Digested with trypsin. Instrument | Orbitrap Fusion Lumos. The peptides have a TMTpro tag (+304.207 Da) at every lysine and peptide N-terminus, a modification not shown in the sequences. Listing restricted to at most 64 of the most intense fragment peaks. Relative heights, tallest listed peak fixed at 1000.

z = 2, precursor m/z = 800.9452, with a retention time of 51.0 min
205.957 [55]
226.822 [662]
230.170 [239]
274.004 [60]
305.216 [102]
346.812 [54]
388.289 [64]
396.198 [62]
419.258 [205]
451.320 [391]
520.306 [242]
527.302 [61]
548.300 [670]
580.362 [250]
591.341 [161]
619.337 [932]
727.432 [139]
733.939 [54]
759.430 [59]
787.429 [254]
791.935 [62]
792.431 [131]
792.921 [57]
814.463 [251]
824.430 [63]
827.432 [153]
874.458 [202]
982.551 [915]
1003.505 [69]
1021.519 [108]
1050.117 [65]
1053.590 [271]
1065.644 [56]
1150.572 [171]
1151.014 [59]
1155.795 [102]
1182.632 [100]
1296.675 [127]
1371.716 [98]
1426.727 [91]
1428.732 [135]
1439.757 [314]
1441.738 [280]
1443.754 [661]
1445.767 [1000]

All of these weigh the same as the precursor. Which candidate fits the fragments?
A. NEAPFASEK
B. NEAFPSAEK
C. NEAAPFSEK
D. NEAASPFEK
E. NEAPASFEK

The answer is E, NEAPASFEK. Count the b and y ions that match: 11 for A, 11 for B, 13 for C, 13 for D and 15 for E.

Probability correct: 99%
Ions assigned:
451.320	y1
580.362	y2
727.432	y3
814.463	y4
982.551	y6
1053.590	y7
527.302	y7 2+
1182.632	y8
419.258	b1
548.300	b2
619.337	b3
787.429	b5
874.458	b6
1021.519	b7
1150.572	b8
520.306	a2
591.341	a3
759.430	a5
791.935	prec-H2O 2+
792.431	prec-NH3 2+
305.216	intact tag